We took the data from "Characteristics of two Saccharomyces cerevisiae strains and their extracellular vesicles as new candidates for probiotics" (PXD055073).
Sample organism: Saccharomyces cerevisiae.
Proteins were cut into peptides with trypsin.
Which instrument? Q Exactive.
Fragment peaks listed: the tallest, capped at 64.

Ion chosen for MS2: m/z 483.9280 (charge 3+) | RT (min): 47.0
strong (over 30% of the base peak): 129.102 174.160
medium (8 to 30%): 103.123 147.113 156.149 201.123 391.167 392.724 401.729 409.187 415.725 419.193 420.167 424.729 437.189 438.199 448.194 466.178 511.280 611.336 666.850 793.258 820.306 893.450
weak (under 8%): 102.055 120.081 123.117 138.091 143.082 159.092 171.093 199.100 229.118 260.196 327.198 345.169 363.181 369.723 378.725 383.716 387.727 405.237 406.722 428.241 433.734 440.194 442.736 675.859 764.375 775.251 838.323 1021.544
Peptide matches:
#1 VESLKEELIC(mmts)LK, 0.50
#2 VESLKEELLC(mmts)LK, 0.50
Ion assignments for the first candidate: 129.102 [y(1)-H2O], 201.123 [a(2)], 893.450 [y(7)], 147.113 [y(1)], 409.187 [y(3)], 611.336 [y(10)^2], 511.280 [y(8)^2], 666.850 [y(11)-H2O^2], 1021.544 [y(8)], 229.118 [b(2)], 675.859 [y(11)^2], 102.055 [imm. E], 260.196 [y(2)]